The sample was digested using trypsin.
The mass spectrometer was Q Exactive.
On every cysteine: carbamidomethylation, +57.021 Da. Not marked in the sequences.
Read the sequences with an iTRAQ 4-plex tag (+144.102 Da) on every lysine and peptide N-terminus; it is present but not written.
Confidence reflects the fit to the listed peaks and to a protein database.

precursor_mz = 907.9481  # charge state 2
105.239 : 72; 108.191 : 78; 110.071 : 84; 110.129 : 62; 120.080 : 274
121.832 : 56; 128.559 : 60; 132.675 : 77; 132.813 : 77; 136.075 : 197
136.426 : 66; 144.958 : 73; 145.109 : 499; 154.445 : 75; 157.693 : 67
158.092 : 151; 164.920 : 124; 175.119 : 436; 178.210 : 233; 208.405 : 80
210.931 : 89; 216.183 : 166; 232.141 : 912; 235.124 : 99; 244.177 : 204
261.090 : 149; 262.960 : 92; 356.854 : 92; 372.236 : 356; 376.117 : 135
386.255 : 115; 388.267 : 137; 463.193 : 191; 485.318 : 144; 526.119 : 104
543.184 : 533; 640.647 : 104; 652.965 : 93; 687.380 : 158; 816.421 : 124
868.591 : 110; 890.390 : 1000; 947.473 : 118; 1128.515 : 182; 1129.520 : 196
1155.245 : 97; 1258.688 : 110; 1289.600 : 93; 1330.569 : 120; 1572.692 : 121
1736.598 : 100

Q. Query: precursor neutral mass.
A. The value is 1813.882 Da, the product of (m/z − 1.00728) and 2.

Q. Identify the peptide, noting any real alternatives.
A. VQLSDEMFVFQDGR (99%)

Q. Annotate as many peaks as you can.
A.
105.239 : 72 [?]; 108.191 : 78 [?]; 110.071 : 84 [?]; 110.129 : 62 [?]; 120.080 : 274 [imm(F)]
121.832 : 56 [?]; 128.559 : 60 [?]; 132.675 : 77 [?]; 132.813 : 77 [?]; 136.075 : 197 [?]
136.426 : 66 [?]; 144.958 : 73 [?]; 145.109 : 499 [intact tag]; 154.445 : 75 [?]; 157.693 : 67 [?]
158.092 : 151 [y1-NH3]; 164.920 : 124 [?]; 175.119 : 436 [y1]; 178.210 : 233 [?]; 208.405 : 80 [?]
210.931 : 89 [?]; 216.183 : 166 [a1]; 232.141 : 912 [y2]; 235.124 : 99 [?]; 244.177 : 204 [b1]
261.090 : 149 [?]; 262.960 : 92 [?]; 356.854 : 92 [?]; 372.236 : 356 [b2]; 376.117 : 135 [DEM internal]
386.255 : 115 [?]; 388.267 : 137 [?]; 463.193 : 191 [?]; 485.318 : 144 [b3]; 526.119 : 104 [?]
543.184 : 533 [?]; 640.647 : 104 [?]; 652.965 : 93 [?]; 687.380 : 158 [b5]; 816.421 : 124 [b6]
868.591 : 110 [?]; 890.390 : 1000 [?]; 947.473 : 118 [b7]; 1128.515 : 182 [y9]; 1129.520 : 196 [y9 M+1]
1155.245 : 97 [?]; 1258.688 : 110 [?]; 1289.600 : 93 [?]; 1330.569 : 120 [y11]; 1572.692 : 121 [?]
1736.598 : 100 [?]

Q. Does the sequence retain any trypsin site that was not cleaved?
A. No missed sites.

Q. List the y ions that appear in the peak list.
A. y1, y2, y9 and y11.

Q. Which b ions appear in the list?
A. b1, b2, b3, b5, b6 and b7.